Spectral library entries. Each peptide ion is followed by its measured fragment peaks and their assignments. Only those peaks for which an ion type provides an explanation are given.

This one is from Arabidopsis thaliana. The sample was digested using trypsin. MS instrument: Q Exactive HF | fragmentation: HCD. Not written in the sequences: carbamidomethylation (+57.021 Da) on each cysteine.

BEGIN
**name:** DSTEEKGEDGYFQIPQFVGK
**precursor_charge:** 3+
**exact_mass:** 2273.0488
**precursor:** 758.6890
* 101.071|6 (imm. Q)
* 120.081|55 (imm. F)
* 129.102|9 (y1-H2O)
* 136.076|28 (imm. Y)
* 147.113|4 (y1)
* 204.134|17 (y2)
* 226.118|10 (internal PQ)
* 276.134|25 (internal FQ)
* 286.104|5 (b3-H2O)
* 303.203|5 (y3)
* 315.166|5 (internal EKG)
* 338.195|16 (y6++)
* 373.187|16 (internal PQF)
* 450.271|12 (y4)
* 472.256|11 (internal PQFV)
* 606.241|3 (b11++)
* 675.383|100 (y6)
* 788.468|20 (y7)
* 876.354|4 (b8)
* 899.501|8 (y8-NH3)
* 916.525|9 (y8)
* 991.388|4 (b9)
* 1048.406|10 (b10)
* 1063.596|6 (y9)
* 1193.468|6 (b11-H2O)
* 1211.471|19 (b11)
* 1358.541|4 (b12)
* 1486.602|4 (b13)
END
Confidence: 0.99

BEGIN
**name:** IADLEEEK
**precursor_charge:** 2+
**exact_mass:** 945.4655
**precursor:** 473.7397
* 102.055|5 (imm. E)
* 129.102|21 (y1-H2O)
* 147.113|8 (y1)
* 157.134|66 (a2)
* 185.129|38 (b2)
* 258.146|9 (y2-H2O)
* 276.156|9 (y2)
* 300.156|10 (b3)
* 387.188|10 (y3-H2O)
* 405.197|10 (y3)
* 534.241|9 (y4)
* 647.322|26 (y5)
* 762.352|100 (y6)
* 833.387|82 (y7)
END
Confidence: 0.99

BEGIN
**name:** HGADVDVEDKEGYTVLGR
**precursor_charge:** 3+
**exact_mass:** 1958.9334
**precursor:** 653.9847
* 102.055|10 (imm. E)
* 110.072|74 (imm. H)
* 136.075|12 (imm. Y)
* 175.119|9 (y1)
* 195.088|31 (b2)
* 232.140|17 (y2)
* 244.129|19 (internal DK)
* 248.114|5 (b3-H2O)
* 266.124|10 (b3)
* 345.225|15 (y3)
* 373.171|4 (internal EDK)
* 381.151|19 (b4)
* 444.293|19 (y4)
* 480.221|25 (b5)
* 511.785|17 (y9++)
* 545.340|33 (y5)
* 569.298|16 (y10++)
* 589.264|10 (b11-H2O++)
* 595.246|57 (b6)
* 598.265|15 (b11++)
* 647.981|20 (precursor-H2O+++)
* 666.319|5 (a7)
* 683.351|25 (y12++)
* 694.315|34 (b7)
* 708.409|16 (y6)
* 765.425|100 (y7)
* 790.395|9 (y14++)
* 823.356|29 (b8)
* 876.462|8 (y8-H2O)
* 883.436|8 (y16++)
* 894.468|76 (y8)
* 911.944|34 (y17++)
* 938.388|35 (b9)
* 1022.561|4 (y9)
END
Confidence: 0.99

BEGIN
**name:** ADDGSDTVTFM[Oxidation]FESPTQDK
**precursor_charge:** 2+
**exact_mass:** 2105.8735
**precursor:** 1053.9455
* 147.113|8 (y1)
* 262.140|20 (y2)
* 375.115|13 (internal DDGS)
* 428.140|11 (b5-H2O)
* 442.194|15 (internal PTQD)
* 446.151|10 (b5)
* 491.242|9 (y4)
* 543.167|12 (b6-H2O)
* 561.178|18 (b6)
* 570.288|10 (y5-H2O)
* 588.301|81 (y5)
* 644.214|29 (b7-H2O)
* 662.226|28 (b7)
* 675.331|76 (y6)
* 743.287|30 (b8-H2O)
* 761.295|18 (b8)
* 804.375|23 (y7)
* 844.327|12 (b9-H2O)
* 951.439|43 (y8)
* 991.399|8 (b10-H2O)
* 1034.480|14 (y9-CH4SO)
* 1098.475|45 (y9)
* 1181.551|16 (y10-CH4SO)
* 1245.552|40 (y10)
* 1282.595|29 (y11-CH4SO)
* 1346.593|100 (y11)
* 1445.654|19 (y12)
* 1546.696|9 (y13)
END
Confidence: 0.99

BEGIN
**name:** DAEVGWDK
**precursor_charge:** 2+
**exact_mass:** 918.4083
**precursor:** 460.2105
* 102.055|14 (imm. E)
* 129.102|42 (y1-H2O)
* 147.113|17 (y1)
* 159.076|100 (a2)
* 187.071|56 (b2)
* 262.141|18 (y2)
* 316.115|25 (b3)
* 505.241|56 (y4)
* 604.309|22 (y5)
* 733.354|16 (y6)
END
Confidence: 0.99

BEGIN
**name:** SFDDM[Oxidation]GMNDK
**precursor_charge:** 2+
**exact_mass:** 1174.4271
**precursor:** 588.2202
* 120.081|13 (imm. F)
* 129.102|12 (y1-H2O)
* 147.112|10 (y1)
* 207.113|100 (a2)
* 235.108|20 (b2)
* 262.140|3 (y2)
* 350.133|3 (b3)
* 376.182|4 (y3)
* 564.242|9 (y5)
* 647.282|3 (y6-CH4SO)
* 711.276|9 (y6)
* 762.306|4 (y7-CH4SO)
* 826.302|5 (y7)
* 877.333|14 (y8-CH4SO)
* 941.335|28 (y8)
END
Confidence: 0.95